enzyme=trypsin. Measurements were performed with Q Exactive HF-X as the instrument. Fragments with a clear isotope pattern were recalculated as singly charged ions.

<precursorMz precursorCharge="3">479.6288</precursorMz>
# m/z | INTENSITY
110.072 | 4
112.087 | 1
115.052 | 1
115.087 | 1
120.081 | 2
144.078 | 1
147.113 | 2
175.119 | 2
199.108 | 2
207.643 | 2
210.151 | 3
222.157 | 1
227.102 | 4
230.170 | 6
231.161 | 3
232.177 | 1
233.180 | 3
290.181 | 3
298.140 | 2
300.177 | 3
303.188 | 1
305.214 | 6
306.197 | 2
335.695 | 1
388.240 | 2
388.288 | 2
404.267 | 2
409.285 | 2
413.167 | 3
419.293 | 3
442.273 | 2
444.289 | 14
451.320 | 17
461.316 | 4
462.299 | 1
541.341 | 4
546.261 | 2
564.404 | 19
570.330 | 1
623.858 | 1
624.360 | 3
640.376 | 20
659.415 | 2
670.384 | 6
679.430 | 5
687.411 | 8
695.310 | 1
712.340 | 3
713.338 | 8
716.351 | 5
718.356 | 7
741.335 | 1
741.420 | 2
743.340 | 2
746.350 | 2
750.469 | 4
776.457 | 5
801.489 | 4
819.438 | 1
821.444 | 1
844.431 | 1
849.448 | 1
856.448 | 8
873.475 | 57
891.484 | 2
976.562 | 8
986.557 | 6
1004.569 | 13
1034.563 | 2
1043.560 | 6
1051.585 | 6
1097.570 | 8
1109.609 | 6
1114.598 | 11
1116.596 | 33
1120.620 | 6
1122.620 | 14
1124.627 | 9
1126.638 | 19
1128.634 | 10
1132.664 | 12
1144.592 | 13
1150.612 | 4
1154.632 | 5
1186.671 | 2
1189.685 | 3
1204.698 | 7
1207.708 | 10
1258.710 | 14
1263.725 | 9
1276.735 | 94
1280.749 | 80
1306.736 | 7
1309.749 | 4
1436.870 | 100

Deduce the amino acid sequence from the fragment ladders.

The neutral mass is 1435.865 Da for the 3+ precursor at m/z 479.6288.

y series, C-terminal residue first, counted from water plus a proton (19.018):
y1 451.320: +432.302 = K(+304.21)
y2 564.404: +113.084 = L/I
y3 679.430: +115.026 = D
y4 750.469: +71.039 = A
y6 976.562: +226.093 = a gap that could be E + P
Intact peptide (MH+) less the final y ion: 460.31 = R with the terminal +304.21

Beginning at a proton (1.007), read the b ions from the N-terminus:
b1 461.316: +460.309 = R with the terminal +304.21
b3 687.411: +226.095 = a gap that could be E + P
b ion 873.475: +186.064 = a gap that could be W, or A + D, or E + G
b ion 986.557: +113.082 = L/I
Subtract the last b ion from the whole peptide (MH+, less water): 432.30 = K(+304.21)

That gives [+304.2071]-R{226.095}ADLK[+304.2071]; these steps do not settle the rest. L is written for L/I.

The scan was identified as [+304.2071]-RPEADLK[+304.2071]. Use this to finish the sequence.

226.095 = PE (calculated 226.095)
Total: 1435.864 Da calculated, 1435.865 Da from the precursor.

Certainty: confident, 98%
Peak identities: y1+ = 451.320; y2+ = 564.404; y3+ = 679.430; y4+ = 750.469; y6+ = 976.562; b1+ = 461.316; b1++ = 231.161; b3+ = 687.411; b5+ = 873.475; b6+ = 986.557; b2-NH3+ = 541.341; b3-NH3+ = 670.384; b3-NH3++ = 335.695; b4-NH3+ = 741.420; b5-NH3+ = 856.448; a3+ = 659.415; parent+ = 1436.870; imm(R-NH3) = 112.087; tag ion = 305.214